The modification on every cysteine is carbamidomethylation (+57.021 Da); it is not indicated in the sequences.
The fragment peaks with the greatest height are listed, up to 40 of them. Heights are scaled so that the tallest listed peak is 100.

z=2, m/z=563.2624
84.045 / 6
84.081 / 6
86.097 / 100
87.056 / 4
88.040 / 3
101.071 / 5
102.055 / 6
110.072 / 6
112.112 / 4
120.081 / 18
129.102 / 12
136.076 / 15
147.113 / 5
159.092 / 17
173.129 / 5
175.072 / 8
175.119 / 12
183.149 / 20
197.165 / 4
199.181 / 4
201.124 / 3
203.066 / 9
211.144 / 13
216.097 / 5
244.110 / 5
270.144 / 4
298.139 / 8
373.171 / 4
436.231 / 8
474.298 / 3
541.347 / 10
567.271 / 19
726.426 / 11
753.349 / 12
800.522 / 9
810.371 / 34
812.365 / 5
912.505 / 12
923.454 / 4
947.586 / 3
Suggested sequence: DSLGWMFNR
Assignment confidence: very strong
Other possibilities: none found
Elemental formula: C50H72N14O14S
Calculated monoisotopic mass: 1124.5073 Da
Explained intensity: 62%
Bonds covered: 6 of 8
Order not shown by the fragments: D1-S2, F7-N8
What each peak is: 86.097 is Imm-L/I; 87.056 is Imm-N; 88.040 is a1; 120.081 is Imm-F; 159.092 is Imm-W; 173.129 is internal SL-CO; 175.072 is a2; 175.119 is y1; 201.124 is internal SL; 203.066 is b2; 244.110 is internal GW; 298.139 is b3-H2O; 373.171 is b4; 436.231 is y3; 567.271 is y4; 753.349 is y5; 810.371 is y6; 923.454 is y7

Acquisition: Species listed for the study: Homo sapiens and Mus musculus. The study maps the composition of the excitatory synapse by proteomics of postsynaptic density (PSD) preparations from human iPSC-derived induced neurons and third-trimester fetal human cortex. It also maps the interactors of the neurodevelopmental disorder proteins CUL3 and DDX3X by immunoprecipitation from adult mouse cortex, with IgG as control. Sample conditions: strain: hiPSC-derived induced neurons; material: induced neurons; time: 3 weeks; extract: postsynaptic density fraction. Peptides were generated by digestion with trypsin. Spectra from Q Exactive, fragmentation method HCD.